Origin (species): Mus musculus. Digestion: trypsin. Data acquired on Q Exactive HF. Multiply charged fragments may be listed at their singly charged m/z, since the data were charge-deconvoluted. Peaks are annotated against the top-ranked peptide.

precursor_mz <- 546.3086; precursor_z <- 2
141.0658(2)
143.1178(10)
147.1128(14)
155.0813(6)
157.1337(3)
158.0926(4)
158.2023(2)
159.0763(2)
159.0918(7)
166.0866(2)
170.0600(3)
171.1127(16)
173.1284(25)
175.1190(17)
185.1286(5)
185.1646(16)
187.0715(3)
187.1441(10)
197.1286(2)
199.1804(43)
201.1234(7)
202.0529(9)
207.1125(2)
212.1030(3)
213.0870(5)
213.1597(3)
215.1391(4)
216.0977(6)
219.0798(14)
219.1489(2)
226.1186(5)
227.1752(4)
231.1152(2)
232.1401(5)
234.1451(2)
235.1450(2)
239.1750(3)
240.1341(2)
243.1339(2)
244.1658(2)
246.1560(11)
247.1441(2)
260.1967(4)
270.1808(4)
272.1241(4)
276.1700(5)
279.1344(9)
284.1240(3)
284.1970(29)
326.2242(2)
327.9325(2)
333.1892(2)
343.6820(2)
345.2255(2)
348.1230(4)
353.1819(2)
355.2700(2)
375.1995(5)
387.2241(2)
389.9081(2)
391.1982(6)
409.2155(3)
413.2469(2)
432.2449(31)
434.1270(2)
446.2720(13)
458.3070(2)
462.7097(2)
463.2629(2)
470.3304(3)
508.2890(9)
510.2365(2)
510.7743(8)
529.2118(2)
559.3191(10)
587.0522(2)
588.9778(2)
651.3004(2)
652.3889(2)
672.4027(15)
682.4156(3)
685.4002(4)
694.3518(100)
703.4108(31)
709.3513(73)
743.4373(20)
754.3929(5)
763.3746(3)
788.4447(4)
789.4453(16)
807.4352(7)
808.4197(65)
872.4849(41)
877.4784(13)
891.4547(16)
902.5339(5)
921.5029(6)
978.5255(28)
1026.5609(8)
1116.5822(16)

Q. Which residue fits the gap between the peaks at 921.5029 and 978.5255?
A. The difference is 57.0226, which corresponds to glycine (G), residue mass 57.0215.

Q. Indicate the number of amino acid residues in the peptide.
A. 10 residues in total.

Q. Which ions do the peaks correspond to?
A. y(6) at 709.3513, y(7) at 808.4197, y(4) at 432.2449, b(3) at 284.1970, y(9) at 978.5255, b(2) at 171.1127, y(1) at 147.1128, a(2) at 143.1178, y(8) at 921.5029, int GIV at 270.1808, y(2) at 234.1451

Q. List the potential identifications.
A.
* LGIVYNPTSK: confident, 99%

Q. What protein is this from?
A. UDP-glucose:glycoprotein glucosyltransferase 1 (Uggt2, E9Q4X2), residues 762 to 771.

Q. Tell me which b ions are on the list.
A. b2 and b3.

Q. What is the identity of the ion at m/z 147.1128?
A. m/z 147.1128 is labelled y(1), which refers to the last residue (K), charge 1+.

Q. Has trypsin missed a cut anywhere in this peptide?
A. There are none.